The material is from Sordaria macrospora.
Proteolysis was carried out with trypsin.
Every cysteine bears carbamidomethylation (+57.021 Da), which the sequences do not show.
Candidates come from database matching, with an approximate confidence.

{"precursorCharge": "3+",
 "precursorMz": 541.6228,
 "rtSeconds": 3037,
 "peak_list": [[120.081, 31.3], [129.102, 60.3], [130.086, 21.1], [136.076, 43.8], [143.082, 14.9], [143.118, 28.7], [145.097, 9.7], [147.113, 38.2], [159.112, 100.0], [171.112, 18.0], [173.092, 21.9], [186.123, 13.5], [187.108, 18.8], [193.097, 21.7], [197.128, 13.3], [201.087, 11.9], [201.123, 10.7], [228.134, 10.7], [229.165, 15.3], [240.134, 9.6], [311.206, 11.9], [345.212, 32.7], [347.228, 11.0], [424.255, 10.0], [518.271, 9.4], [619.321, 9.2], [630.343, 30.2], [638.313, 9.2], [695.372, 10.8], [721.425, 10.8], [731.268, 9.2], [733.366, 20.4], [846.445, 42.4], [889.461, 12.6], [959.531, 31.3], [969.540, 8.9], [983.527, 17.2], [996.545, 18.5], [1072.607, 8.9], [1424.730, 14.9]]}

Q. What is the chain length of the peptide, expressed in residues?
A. Number of residues: 15.

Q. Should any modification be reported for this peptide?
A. The answer is no.

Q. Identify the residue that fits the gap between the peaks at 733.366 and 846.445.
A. Observed difference: 113.079. Matching residue: leucine or isoleucine (L/I). Residue mass: 113.084.

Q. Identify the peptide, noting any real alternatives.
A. SVGYGSLIINTHSFK, confident

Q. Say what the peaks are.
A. 159.112 (a2); 129.102 (y1-H2O); 136.076 (imm(Y)); 846.445 (y7); 147.113 (y1); 120.081 (imm(F)); 959.531 (y8); 130.086 (y1-NH3); 733.366 (y6); 187.108 (b2); 201.123 (int(SL)); 228.134 (int(IN)); 518.271 (y4); 619.321 (y5); 1072.607 (y9)

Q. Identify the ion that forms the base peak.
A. That's a2 at m/z 159.112, in other words the first 2 residues (SV), charge 1+, minus CO.

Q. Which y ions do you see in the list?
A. y1, y4, y5, y6, y7, y8 and y9.